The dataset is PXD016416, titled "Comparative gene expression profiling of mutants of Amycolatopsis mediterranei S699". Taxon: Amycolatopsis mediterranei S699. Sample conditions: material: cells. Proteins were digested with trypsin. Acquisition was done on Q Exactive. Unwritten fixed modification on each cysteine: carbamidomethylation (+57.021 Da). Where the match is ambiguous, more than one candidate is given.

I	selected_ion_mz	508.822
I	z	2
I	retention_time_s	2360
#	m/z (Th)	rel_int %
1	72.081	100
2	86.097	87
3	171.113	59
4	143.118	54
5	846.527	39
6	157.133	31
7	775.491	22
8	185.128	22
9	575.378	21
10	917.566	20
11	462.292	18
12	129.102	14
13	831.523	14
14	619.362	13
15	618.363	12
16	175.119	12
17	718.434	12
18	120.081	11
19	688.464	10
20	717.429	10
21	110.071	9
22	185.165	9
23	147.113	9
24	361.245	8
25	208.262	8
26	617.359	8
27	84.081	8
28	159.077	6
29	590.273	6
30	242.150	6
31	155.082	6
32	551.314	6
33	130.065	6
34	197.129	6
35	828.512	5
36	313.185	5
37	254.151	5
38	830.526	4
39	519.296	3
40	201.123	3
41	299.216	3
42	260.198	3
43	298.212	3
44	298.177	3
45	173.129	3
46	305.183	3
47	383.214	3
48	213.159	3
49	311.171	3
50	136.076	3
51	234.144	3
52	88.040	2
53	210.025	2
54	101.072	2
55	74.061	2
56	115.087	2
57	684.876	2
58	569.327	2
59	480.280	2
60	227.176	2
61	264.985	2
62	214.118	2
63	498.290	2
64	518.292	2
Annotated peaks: imm(V) 72.081, imm(L/I) 86.097, b_2 171.113, a_2 143.118, y_8 846.527, y_7 775.491, y_5 575.378, y_9 917.566, y_4 462.292, y_1-H2O 129.102, y_6 688.464, y_1 147.113, y_3 361.245, imm(K-NH3) 84.081, int(AS) 159.077, b_3 242.150, y_8-H2O 828.512, int(SI) 201.123, y_2 260.198, int(SI-CO) 173.129, b_4-H2O 311.171, imm(T) 74.061, int(II) 227.176
Suggested sequence: VAASIITTLK (99%)
Mods: none
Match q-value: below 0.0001
Protein: DUF3558 domain-containing protein (RAM_25300, A0A9R0NZM0)
Protein positions: 198-207
Protein's organism: Amycolatopsis mediterranei
Measured neutral mass: 1015.629 Da
Stretches of unproven order: none
Another precursor seems to contribute: ALLVVNVASK, charge 2, m/z 507.32; its peaks: b_2 185.128, y_2 234.144, b_3 298.212, y_3 305.183, y_5 518.292, y_6 617.359